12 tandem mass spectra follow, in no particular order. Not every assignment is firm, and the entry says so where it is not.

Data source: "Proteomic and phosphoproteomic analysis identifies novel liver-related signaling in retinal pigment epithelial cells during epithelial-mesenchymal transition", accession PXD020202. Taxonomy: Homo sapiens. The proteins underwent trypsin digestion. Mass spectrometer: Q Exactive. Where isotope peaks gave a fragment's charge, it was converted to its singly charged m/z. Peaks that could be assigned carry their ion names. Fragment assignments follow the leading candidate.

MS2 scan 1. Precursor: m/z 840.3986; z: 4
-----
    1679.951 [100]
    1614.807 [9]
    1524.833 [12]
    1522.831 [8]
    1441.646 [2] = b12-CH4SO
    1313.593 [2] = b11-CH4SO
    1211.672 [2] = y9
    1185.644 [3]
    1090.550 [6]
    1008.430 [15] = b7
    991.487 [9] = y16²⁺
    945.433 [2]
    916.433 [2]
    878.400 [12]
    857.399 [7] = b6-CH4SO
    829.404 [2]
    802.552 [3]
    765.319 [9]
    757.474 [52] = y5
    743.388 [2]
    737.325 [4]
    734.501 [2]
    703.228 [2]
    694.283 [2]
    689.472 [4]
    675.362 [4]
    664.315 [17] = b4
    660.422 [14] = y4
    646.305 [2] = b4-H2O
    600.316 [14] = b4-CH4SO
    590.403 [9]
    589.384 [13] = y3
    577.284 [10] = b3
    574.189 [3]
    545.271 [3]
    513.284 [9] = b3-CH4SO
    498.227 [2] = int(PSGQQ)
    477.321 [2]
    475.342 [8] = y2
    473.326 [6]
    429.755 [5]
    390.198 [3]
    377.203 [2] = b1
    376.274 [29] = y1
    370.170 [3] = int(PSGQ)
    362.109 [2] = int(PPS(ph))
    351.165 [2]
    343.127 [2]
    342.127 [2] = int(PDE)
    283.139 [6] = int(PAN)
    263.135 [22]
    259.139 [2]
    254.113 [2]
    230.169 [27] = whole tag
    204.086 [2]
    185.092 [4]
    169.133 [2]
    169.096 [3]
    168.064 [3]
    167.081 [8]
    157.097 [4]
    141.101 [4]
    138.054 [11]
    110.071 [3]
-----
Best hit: (tmt)-M(ox)AESPC(cam)SPSGQQPPS(ph)PPSPDELPANVK(tmt)
Probability correct: 50%
Next best: (tmt)-M(ox)AESPC(cam)SPSGQQPPSPPS(ph)PDELPANVK(tmt) (confidence 35%)
These differ only in where the modification sits.

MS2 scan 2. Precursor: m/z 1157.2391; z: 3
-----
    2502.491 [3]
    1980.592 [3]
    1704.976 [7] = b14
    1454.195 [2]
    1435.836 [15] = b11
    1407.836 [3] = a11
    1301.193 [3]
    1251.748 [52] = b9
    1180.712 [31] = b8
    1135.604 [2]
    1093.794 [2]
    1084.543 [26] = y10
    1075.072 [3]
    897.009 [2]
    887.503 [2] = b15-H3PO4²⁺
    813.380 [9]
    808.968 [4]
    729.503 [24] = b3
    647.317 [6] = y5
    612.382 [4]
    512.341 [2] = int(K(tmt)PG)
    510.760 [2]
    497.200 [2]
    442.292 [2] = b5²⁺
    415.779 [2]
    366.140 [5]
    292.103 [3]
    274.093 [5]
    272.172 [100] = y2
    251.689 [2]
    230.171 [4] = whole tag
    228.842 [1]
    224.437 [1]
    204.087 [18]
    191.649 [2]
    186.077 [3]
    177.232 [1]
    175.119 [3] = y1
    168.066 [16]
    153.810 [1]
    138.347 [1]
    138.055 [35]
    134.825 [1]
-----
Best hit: (tmt)-AAK(tmt)PGPAEAPSPTAS(ph)PSGDASPPATAPYDPR
Probability correct: 65%
Next best: (tmt)-AAK(tmt)PGPAEAPSPTASPSGDAS(ph)PPATAPYDPR (confidence 20%)
These differ only in where the modification sits.

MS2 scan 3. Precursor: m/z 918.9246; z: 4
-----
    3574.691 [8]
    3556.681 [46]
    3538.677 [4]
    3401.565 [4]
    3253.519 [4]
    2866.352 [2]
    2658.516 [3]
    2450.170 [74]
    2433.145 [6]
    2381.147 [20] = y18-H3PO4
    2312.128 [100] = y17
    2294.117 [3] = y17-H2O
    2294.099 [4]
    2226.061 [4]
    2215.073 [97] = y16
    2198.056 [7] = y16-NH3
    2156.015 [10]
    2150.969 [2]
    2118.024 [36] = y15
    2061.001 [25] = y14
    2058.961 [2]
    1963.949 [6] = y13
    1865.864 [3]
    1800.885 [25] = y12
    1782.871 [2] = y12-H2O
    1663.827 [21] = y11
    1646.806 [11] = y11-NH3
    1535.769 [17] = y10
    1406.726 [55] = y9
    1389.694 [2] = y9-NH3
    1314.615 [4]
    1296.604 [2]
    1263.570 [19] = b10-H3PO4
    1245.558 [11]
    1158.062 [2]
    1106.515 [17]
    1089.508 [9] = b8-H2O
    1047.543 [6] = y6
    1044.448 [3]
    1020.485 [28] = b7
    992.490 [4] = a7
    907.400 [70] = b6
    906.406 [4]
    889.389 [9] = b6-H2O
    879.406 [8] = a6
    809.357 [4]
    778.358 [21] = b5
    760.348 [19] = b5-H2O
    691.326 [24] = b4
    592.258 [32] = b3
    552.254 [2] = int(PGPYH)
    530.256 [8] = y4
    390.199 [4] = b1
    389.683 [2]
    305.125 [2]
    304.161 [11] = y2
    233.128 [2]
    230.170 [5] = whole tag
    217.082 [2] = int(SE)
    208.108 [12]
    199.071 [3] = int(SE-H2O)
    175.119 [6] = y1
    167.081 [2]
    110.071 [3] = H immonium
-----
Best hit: (tmt)-C(cam)SDVSELSSS(ph)PPGPYHQEPYVC(cam)K(tmt)PEER
Probability correct: 85%
Next best: (tmt)-C(cam)SDVSELSS(ph)SPPGPYHQEPYVC(cam)K(tmt)PEER (confidence 5%); (tmt)-C(cam)SDVSELS(ph)SSPPGPYHQEPYVC(cam)K(tmt)PEER (confidence 5%)
These differ only in where the modification sits.

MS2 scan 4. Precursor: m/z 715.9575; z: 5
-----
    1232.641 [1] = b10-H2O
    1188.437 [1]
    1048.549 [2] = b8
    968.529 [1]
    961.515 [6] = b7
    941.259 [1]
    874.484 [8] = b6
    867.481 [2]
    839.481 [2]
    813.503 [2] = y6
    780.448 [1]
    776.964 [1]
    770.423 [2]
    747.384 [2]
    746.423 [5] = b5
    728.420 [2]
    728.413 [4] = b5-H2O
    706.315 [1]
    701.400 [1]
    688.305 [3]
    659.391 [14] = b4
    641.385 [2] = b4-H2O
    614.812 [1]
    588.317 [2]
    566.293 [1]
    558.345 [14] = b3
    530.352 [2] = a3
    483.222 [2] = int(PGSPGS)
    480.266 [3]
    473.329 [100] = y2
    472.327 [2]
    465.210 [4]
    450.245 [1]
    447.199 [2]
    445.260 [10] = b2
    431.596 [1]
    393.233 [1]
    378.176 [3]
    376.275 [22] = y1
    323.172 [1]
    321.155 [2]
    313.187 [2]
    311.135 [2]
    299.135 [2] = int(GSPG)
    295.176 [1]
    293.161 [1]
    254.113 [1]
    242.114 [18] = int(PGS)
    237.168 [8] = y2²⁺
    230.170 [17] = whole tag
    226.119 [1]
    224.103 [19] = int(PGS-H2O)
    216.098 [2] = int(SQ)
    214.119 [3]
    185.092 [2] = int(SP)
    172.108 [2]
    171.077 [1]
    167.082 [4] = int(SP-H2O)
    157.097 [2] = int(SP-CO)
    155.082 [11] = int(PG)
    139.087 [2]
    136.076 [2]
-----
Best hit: (tmt)-TNLTSQSSTTNLPGSPGSPGSPGSPGS(ph)PGSVPK(tmt)
Probability correct: 20%
Next best: (tmt)-TNLTSQSSTTNLPGSPGSPGSPGS(ph)PGSPGSVPK(tmt) (confidence 15%); (tmt)-TNLTSQSSTTNLPGSPGSPGS(ph)PGSPGSPGSVPK(tmt) (confidence 15%); (tmt)-TNLTSQSSTTNLPGS(ph)PGSPGSPGSPGSPGSVPK(tmt) (confidence 10%)
These differ only in where the modification sits.

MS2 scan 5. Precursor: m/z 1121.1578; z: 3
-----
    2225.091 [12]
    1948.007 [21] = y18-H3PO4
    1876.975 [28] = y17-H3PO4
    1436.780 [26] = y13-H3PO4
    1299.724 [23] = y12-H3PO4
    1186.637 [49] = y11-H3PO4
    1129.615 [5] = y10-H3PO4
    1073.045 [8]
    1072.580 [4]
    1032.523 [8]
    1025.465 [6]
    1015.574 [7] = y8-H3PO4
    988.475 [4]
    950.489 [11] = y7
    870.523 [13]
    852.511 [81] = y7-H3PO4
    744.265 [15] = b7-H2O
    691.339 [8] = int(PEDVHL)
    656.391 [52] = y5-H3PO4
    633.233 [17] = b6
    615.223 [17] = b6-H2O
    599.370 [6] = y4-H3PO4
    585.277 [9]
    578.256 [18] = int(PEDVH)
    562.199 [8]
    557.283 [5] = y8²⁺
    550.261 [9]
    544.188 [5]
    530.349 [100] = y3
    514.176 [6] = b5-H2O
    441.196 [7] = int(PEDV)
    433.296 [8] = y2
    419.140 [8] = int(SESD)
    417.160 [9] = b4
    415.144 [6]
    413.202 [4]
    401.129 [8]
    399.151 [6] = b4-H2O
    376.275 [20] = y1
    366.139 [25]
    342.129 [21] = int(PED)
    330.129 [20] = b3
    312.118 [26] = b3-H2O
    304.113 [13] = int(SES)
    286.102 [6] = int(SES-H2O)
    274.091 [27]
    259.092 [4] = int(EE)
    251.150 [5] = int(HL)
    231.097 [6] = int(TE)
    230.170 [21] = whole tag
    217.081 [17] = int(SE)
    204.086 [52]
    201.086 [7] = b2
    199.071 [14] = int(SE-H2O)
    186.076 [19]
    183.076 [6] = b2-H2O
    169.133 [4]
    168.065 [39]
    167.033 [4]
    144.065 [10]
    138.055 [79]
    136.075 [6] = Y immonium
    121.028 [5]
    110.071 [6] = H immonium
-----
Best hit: (ac)-ASESDTEEFYDAPEDVHLGGGYPVGS(ph)PGK(tmt)
Probability correct: 99%

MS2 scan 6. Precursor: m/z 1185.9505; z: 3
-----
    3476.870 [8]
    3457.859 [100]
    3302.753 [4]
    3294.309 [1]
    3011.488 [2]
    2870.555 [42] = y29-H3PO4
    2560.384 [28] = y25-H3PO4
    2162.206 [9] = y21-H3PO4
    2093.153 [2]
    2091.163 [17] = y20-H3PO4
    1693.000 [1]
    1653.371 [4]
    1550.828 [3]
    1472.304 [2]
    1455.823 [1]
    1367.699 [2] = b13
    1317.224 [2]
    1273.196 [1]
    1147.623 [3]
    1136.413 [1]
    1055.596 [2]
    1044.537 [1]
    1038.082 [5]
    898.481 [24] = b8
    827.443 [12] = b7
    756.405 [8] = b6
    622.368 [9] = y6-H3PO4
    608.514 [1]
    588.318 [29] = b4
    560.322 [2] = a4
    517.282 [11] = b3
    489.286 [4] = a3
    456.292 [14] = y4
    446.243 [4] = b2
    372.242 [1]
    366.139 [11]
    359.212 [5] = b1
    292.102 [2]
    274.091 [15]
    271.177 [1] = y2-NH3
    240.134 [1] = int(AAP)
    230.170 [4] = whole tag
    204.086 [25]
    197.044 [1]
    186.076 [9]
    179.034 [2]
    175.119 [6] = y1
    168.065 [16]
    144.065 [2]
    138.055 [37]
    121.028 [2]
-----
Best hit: (tmt)-ESAAPAAAPTAEAPPPSVVTRPEPQALPS(ph)PAIR
Probability correct: 90%

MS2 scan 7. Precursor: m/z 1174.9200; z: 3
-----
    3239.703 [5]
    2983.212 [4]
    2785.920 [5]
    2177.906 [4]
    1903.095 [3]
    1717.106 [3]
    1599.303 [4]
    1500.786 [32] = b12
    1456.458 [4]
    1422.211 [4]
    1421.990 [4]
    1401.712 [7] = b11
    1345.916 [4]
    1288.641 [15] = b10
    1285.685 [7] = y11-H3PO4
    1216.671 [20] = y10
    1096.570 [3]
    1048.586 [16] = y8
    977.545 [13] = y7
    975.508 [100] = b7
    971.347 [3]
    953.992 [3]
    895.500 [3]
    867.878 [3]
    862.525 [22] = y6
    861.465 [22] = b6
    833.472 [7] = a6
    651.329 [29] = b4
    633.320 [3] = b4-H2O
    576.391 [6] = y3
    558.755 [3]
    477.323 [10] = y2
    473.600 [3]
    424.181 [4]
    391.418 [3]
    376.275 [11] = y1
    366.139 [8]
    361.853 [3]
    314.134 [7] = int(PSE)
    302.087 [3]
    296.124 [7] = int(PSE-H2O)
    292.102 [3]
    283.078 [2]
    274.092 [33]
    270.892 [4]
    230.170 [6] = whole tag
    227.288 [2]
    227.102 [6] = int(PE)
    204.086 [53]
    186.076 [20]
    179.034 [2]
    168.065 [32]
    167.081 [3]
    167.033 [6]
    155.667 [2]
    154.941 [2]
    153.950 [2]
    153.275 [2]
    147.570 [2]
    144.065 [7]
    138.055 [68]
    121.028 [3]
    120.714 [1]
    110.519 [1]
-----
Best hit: (tmt)-NYGSPINPSEIVPETNPTS(ph)PAADGTQVTK(tmt)
Probability correct: 95%

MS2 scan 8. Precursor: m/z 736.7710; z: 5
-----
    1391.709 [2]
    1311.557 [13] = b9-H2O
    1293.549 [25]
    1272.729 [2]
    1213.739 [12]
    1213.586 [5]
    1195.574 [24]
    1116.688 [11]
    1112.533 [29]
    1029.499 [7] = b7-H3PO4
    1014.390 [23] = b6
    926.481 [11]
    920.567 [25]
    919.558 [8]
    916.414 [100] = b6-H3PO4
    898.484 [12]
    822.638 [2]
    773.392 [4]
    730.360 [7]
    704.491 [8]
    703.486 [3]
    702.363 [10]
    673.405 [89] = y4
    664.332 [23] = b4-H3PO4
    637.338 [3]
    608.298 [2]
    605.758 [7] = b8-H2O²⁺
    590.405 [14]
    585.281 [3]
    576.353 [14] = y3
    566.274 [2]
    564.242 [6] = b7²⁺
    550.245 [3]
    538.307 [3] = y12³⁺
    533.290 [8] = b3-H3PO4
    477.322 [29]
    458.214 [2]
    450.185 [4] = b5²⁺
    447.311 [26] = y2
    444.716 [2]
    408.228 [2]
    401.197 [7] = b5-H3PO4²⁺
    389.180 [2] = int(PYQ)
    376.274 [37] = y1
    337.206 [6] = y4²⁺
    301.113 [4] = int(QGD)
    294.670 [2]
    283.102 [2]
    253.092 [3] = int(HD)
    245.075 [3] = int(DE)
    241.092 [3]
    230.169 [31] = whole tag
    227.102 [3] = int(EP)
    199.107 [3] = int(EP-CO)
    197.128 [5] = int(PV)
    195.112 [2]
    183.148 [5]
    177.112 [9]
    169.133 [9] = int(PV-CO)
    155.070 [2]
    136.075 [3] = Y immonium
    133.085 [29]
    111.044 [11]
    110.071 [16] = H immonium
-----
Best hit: (tmt)-SFS(ph)MHDLTTIQGDEPVGQRPYQPLPEAK(tmt)
Probability correct: 60%
Next best: (tmt)-S(ph)FSMHDLTTIQGDEPVGQRPYQPLPEAK(tmt) (confidence 30%)
These differ only in where the modification sits.

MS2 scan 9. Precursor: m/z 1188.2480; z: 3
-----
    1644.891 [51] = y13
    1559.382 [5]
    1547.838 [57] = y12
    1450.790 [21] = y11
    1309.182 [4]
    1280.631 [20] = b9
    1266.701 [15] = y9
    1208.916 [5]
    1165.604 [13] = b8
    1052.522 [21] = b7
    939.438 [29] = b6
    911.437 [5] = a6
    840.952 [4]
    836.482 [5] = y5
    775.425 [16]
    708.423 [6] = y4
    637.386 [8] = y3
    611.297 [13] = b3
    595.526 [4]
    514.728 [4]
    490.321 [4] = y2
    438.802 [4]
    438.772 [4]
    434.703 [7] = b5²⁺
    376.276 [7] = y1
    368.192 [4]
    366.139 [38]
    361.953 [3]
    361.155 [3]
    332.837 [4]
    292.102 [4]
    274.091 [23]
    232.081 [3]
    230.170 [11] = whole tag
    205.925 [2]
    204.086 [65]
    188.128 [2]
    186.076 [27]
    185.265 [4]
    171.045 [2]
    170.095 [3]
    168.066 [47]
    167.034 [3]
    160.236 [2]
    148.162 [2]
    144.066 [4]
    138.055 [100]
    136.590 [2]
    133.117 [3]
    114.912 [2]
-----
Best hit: (tmt)-HEDEQALLDQNSQT(ph)PPPSPFSVQAFNK(tmt)
Probability correct: 50%
Next best: (tmt)-HEDEQALLDQNS(ph)QTPPPSPFSVQAFNK(tmt) (confidence 50%)
These differ only in where the modification sits.

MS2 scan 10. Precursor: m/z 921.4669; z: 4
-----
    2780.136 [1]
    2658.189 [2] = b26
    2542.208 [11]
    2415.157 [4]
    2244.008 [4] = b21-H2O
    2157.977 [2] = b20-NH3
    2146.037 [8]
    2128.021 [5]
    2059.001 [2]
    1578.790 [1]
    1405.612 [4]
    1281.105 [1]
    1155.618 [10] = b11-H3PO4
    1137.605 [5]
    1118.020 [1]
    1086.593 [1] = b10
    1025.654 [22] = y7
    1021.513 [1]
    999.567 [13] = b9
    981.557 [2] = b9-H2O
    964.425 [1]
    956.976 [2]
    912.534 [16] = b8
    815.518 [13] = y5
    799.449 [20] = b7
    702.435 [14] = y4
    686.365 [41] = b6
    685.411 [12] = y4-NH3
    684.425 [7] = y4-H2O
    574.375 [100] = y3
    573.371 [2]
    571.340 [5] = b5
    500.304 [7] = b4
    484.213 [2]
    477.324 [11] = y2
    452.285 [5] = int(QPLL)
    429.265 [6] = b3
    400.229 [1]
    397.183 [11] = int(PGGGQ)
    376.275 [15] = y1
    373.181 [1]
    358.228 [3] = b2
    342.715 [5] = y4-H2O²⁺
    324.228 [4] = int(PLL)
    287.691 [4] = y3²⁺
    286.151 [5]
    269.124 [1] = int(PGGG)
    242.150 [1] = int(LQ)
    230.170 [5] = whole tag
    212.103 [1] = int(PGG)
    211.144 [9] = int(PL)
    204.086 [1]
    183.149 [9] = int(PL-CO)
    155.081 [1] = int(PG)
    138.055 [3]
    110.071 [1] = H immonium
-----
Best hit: (tmt)-GAAAADLLSSS(ph)PESQHGGTQSPGGGQPLLQPTK(tmt)
Probability correct: 70%
Next best: (tmt)-GAAAADLLSSSPESQHGGTQS(ph)PGGGQPLLQPTK(tmt) (confidence 15%); (tmt)-GAAAADLLSSSPES(ph)QHGGTQSPGGGQPLLQPTK(tmt) (confidence 5%)
These differ only in where the modification sits.

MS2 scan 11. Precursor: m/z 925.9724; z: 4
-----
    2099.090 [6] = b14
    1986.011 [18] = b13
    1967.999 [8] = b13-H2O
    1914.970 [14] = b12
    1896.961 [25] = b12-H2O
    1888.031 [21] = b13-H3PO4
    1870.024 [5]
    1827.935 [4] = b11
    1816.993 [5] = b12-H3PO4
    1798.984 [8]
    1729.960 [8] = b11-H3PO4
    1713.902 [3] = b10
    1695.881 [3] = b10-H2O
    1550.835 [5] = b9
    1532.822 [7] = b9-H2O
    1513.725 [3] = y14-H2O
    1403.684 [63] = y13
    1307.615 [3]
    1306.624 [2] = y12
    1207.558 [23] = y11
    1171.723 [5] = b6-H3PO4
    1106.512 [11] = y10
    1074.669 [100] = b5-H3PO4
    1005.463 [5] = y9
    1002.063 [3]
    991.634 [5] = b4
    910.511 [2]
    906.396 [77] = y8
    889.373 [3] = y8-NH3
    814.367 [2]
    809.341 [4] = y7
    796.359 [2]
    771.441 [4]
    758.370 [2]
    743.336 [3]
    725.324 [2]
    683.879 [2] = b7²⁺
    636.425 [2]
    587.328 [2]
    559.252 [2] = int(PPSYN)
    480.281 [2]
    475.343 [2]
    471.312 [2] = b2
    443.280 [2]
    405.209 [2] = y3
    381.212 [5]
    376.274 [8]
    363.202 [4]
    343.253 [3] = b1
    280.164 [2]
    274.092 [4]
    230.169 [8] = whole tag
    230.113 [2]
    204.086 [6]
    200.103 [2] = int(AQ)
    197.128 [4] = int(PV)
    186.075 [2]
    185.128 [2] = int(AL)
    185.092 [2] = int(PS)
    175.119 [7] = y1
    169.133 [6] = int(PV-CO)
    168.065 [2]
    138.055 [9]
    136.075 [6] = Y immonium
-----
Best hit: (tmt)-LQYK(tmt)T(ph)PPPSYNSALAQPVTTVPSMGETER
Probability correct: 98%

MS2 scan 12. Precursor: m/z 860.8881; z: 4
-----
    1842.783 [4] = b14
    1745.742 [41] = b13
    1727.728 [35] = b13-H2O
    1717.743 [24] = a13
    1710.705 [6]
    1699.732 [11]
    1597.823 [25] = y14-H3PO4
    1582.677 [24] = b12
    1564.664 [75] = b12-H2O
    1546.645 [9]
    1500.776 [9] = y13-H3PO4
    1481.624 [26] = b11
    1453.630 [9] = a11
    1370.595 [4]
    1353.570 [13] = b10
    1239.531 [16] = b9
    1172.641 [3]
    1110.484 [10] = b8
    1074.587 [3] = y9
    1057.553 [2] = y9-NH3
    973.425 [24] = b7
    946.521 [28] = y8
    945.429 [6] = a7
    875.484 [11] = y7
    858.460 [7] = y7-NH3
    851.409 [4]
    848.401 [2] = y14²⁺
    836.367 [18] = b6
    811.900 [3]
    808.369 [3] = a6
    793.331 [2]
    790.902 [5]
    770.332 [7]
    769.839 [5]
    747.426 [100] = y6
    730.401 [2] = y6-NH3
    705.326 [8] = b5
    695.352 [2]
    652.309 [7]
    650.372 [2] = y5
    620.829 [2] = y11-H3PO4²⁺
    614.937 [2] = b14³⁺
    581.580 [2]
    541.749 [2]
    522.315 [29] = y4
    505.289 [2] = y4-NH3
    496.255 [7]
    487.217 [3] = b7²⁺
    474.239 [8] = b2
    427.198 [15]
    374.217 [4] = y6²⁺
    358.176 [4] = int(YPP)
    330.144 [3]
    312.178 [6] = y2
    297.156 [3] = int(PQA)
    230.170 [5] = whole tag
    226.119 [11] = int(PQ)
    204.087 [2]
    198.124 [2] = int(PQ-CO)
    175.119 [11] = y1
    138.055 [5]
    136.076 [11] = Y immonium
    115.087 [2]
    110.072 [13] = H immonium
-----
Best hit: (tmt)-EDSSGMHHENQTYPPYS(ph)PQAQPQPIHR
Probability correct: 99%